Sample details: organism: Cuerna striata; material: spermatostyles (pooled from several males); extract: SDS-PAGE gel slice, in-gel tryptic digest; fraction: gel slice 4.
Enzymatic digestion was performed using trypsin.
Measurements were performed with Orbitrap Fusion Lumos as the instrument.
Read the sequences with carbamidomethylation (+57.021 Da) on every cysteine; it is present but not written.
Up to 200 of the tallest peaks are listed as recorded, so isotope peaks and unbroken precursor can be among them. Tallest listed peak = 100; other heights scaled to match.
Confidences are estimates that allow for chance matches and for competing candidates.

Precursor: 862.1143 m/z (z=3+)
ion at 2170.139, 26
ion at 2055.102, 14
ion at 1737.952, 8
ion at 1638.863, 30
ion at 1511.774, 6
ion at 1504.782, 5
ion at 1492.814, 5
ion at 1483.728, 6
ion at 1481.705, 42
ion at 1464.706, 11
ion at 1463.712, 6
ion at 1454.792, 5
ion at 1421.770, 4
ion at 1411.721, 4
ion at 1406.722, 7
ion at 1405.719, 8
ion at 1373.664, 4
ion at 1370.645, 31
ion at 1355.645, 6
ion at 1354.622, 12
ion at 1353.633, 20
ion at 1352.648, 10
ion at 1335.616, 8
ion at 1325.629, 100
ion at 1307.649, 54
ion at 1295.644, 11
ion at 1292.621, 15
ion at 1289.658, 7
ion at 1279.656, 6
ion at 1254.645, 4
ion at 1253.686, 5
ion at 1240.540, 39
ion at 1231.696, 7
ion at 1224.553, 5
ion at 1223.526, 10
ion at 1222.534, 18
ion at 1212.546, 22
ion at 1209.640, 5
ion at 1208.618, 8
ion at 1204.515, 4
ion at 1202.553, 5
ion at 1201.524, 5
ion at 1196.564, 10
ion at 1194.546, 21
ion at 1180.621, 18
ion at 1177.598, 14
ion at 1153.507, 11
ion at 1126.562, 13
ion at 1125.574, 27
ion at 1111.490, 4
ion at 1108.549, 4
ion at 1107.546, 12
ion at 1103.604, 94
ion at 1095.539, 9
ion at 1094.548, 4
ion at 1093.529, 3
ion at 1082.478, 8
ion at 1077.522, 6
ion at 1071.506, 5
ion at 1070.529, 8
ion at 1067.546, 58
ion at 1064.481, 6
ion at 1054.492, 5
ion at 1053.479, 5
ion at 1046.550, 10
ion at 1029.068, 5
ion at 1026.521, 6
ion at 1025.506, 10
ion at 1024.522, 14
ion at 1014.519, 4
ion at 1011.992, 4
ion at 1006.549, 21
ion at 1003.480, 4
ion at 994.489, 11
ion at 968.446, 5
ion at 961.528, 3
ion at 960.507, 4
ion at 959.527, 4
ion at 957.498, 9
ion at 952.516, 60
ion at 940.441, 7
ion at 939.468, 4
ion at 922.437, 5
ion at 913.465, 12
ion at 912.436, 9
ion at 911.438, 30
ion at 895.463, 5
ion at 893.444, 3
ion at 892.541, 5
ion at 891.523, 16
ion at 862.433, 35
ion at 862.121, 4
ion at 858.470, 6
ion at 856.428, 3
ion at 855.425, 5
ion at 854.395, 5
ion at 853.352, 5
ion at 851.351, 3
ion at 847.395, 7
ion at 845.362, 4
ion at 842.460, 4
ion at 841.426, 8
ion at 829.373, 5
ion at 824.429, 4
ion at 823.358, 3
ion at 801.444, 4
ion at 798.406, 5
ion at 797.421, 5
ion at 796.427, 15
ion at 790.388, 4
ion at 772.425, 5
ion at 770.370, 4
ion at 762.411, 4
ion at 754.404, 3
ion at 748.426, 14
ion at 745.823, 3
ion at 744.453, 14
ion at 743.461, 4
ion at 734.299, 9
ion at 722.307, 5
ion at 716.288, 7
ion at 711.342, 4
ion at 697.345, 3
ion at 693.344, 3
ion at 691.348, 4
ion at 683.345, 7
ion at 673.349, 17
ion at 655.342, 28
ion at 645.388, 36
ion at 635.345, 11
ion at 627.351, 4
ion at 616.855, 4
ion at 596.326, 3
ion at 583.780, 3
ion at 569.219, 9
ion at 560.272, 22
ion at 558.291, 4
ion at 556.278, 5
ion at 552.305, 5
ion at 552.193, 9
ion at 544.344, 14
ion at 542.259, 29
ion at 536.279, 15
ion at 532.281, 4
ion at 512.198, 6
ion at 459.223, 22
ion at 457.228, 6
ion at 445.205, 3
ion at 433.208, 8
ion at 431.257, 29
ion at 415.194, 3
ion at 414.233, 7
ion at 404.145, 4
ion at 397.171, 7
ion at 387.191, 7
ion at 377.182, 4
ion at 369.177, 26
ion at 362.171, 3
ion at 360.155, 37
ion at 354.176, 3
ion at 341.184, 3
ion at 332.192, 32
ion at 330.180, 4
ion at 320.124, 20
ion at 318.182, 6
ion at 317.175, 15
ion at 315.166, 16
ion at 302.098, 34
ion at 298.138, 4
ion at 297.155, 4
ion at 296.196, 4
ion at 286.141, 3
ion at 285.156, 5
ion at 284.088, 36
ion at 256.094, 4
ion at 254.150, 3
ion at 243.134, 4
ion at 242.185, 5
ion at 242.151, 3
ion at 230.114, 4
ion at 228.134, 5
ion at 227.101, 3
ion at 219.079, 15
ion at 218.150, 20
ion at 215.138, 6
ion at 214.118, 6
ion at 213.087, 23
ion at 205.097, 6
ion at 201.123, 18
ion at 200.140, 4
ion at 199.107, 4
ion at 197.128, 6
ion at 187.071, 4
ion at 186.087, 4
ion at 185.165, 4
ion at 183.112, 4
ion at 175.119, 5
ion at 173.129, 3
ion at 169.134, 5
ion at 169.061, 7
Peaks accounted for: none made
Best match: no confident match
Observed mass: 2583.321 Da